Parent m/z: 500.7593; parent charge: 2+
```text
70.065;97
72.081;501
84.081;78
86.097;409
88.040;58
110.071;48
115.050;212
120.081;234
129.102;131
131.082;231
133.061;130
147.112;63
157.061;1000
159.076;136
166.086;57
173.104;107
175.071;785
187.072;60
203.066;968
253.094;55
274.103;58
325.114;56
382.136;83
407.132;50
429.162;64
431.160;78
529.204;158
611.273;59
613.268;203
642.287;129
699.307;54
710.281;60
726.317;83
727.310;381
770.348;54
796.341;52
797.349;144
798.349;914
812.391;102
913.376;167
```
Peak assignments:
b2 +DH: 253.094
b3 +E: 382.136
b4 +F: 529.204
b5 +I: 642.287
b7 +LG: 812.391
a1: 88.040
immonium V: 72.081
immonium L/I: 86.097
immonium H: 110.071
immonium F: 120.081
Match: DHEFILGVA [favoured]

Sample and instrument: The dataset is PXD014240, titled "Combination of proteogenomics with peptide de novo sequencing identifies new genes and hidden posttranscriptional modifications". The analysed material came from Sordaria macrospora. Proteolytic enzyme: trypsin.